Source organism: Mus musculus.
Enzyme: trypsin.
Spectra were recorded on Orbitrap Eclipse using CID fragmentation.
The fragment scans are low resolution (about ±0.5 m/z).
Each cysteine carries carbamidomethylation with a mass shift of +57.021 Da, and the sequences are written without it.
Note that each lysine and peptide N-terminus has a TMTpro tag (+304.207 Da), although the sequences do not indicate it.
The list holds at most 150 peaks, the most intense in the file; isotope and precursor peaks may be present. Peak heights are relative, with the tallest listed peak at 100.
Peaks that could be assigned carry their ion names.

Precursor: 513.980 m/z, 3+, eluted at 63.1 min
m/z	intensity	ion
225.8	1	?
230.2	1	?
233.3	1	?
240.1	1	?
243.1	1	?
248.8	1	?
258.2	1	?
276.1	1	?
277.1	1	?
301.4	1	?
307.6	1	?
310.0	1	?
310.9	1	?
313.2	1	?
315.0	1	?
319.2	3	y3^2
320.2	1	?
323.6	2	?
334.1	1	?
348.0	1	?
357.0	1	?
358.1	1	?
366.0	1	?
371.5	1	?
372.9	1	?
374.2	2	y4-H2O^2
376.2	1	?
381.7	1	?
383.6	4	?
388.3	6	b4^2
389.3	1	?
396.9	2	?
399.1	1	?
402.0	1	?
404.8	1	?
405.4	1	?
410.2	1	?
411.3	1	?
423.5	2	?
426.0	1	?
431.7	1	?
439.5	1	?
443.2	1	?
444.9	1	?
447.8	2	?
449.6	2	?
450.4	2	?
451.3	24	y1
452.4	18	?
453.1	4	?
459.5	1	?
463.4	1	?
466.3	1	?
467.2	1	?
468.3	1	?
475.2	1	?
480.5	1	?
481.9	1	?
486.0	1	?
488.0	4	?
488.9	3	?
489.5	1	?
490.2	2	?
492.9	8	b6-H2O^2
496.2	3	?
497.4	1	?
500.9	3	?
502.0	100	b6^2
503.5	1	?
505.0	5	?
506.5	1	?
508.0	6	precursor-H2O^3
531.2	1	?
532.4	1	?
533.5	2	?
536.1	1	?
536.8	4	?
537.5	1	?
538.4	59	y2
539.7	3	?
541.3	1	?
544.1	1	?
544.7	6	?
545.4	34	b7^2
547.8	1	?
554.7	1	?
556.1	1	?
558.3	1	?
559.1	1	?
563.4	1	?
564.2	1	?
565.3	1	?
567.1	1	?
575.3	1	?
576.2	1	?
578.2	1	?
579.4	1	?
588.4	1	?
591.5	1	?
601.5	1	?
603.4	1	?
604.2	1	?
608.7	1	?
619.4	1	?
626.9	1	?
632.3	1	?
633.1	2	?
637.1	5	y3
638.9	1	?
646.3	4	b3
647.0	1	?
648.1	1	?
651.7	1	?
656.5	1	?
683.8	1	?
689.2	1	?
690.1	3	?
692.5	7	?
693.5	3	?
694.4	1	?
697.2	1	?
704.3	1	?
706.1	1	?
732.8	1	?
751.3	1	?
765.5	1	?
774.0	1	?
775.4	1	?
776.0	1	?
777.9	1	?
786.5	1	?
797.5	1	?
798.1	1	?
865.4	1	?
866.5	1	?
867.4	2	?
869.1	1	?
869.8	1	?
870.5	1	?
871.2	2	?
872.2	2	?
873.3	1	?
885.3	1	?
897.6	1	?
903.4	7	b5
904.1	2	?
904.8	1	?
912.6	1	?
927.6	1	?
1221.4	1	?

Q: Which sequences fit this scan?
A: EVLEQVSK
Reliability: 0.99
Next best: none in contention

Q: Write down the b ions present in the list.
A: b3, b4, b5, b6 and b7.

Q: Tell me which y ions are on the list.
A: y1, y2 and y3.